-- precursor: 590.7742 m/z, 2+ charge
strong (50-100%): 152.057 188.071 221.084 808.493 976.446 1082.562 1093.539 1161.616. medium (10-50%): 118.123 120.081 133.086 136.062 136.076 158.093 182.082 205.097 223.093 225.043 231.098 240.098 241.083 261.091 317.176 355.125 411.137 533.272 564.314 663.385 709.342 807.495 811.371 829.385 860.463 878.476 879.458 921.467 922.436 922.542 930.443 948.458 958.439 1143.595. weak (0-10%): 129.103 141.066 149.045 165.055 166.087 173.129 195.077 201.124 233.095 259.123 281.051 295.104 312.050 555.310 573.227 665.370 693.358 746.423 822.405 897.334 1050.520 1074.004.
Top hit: EENVRNSFW
How sure: 99%
Competing matches: none
Mods: none
Molecular formula: C52H73N15O17
Calculated mass: 1179.5309 Da
Protein match: Muskelin (MKLN1, Q9UL63)
Protein positions: 541-549
Organism: Homo sapiens
Precursor neutral mass: 1179.534 Da
Matched peaks:
imm. F: 120.08
y1: 205.10
a2: 231.10
b2-18: 241.08
b3-18: 355.13
y5: 709.34
b7-18: 811.37
b7: 829.39
y7: 922.44
a8: 948.46
b8-18: 958.44
b8: 976.45

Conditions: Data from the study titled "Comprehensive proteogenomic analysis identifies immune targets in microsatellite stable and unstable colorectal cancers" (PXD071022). Biological source: Homo sapiens. Experimental condition: material: primary tumor tissue (rectum); clinical group: rectum adenocarcinoma; extract: HLA class I peptides (W6/32 immunoprecipitation). The analysis was done without digesting the sample with a protease. Instrument: Orbitrap Ascend.